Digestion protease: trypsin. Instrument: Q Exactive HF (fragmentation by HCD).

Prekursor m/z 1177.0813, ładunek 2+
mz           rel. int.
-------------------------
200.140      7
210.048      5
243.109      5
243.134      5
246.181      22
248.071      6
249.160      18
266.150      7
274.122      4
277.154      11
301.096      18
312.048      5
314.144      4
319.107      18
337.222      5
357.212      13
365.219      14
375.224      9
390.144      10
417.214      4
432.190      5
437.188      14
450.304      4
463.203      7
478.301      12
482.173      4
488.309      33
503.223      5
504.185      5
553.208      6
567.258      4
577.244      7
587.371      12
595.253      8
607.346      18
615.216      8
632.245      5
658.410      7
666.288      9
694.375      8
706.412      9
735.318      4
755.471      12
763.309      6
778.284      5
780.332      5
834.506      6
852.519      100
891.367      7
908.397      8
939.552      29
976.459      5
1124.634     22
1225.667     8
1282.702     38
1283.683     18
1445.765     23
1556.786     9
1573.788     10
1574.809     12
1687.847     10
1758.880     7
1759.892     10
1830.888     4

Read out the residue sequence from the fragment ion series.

A precursor at m/z 1177.0813 with charge 2+ means a neutral mass of 2352.148 Da.

The y series goes from the C-terminus, and its starting value is water plus a proton (19.018):
y2 246.181: +227.163 = a gap that fits K + V (order open)
y3 375.224: +129.043 = E
y4 488.309: +113.085 = L/I
y5 587.371: +99.062 = V
y6 658.410: +71.039 = A
y7 755.471: +97.061 = P
y8 852.519: +97.048 = P
y9 939.552: +87.033 = S
y11 1124.634: +185.082 = a gap that fits A + N, or G + Q (order open)
y12 1225.667: +101.033 = T
y13 1282.702: +57.035 = G
y14 1445.765: +163.063 = Y
y16 1687.847: +242.082 = a gap that fits N + Q (order open)
y17 1758.880: +71.033 = A
Mass difference, last y ion to MH+: 594.28 = a gap of unknown composition

The b series goes from the N-terminus, and its starting value is a proton (1.007):
b2 277.154: +276.147 = a gap that fits L/I + Y (order open)
b3 437.188: +160.034 = C(+57.02)
b5 595.253: +158.065 = a gap that fits A + S, or G + T (order open)
b6 666.288: +71.035 = A
b7 780.332: +114.044 = N
b8 908.397: +128.065 = Q

Partial sequence: (276.147 Da)C[Carbamidomethyl](158.065 Da)ANQYGT(185.082 Da)SPPAVLE(227.163 Da). I and L are not distinguished.

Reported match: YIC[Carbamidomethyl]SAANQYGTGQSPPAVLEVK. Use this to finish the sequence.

YI weighs 276.147, for the gap of 276.147.
SA weighs 158.069, for the gap of 158.065.
GQ weighs 185.080, for the gap of 185.082.
VK weighs 227.163, for the gap of 227.163.
Whole peptide: calculated 2352.142 Da, measured 2352.148.

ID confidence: 0.99
Fragment assignments: int NQ = 243.11, int LE = 243.13, y(2) = 246.18, int C[Carbamidomethyl]S = 248.07, a(2) = 249.16, int PPA = 266.15, int IC[Carbamidomethyl] = 274.12, b(2) = 277.15, int C[Carbamidomethyl]SA-H2O = 301.10, int ANQ = 314.14, int C[Carbamidomethyl]SA = 319.11, y(3)-H2O = 357.21, int PPAV = 365.22, y(3) = 375.22, int C[Carbamidomethyl]SAA = 390.14, int IC[Carbamidomethyl]SA = 432.19, b(3) = 437.19, int PPAVL = 478.30, y(4) = 488.31, a(5) = 567.26, b(5)-H2O = 577.24, y(5) = 587.37, b(5) = 595.25, int PPAVLE = 607.35, y(6) = 658.41, b(6) = 666.29, y(7) = 755.47, b(7)-NH3 = 763.31, b(7) = 780.33, y(8)-H2O = 834.51, y(8) = 852.52, b(8)-NH3 = 891.37, b(8) = 908.40, y(9) = 939.55, y(11) = 1124.63, y(12) = 1225.67, y(13) = 1282.70, y(14) = 1445.77, y(15)-NH3 = 1556.79, y(16) = 1687.85, y(17) = 1758.88, y(17) M+1 = 1759.89